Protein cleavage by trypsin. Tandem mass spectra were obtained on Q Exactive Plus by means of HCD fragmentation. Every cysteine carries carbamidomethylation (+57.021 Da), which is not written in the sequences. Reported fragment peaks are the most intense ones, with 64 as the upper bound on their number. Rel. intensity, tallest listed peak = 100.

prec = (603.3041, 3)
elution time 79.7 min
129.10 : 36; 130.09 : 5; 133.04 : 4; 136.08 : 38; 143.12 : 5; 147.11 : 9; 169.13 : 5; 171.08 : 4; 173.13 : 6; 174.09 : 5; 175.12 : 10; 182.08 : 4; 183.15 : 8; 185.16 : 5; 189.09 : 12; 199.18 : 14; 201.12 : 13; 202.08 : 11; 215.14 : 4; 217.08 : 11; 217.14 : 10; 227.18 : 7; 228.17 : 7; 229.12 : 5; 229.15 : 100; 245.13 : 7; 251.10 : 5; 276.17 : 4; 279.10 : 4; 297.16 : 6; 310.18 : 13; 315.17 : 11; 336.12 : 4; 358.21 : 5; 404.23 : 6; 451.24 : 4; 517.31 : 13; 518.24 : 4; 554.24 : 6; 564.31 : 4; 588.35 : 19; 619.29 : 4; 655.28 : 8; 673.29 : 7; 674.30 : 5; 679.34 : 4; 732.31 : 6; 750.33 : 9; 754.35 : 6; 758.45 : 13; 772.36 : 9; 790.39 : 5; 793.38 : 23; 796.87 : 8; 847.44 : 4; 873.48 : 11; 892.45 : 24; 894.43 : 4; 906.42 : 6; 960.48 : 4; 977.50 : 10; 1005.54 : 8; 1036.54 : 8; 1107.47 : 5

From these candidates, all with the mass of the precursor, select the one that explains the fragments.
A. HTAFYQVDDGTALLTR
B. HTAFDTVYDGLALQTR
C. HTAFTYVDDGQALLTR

Answer: B (HTAFDTVYDGLALQTR). How many b and y ions does each candidate match? 2 for A, 12 for B and 6 for C.

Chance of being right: 99%
Matched peaks:
imm Y 136.08
y(5) 588.35
y(4) 517.31
y(7) 758.45
y(8) 873.48
y(1) 175.12
b(7) 772.36
b(6)-H2O 655.28
y(9) 1036.54
b(6) 673.29
y(3) 404.23
b(10) 2+ 554.24
b(7)-H2O 754.35
b(10) 1107.47
y(2) 276.17
internal-YDG 336.12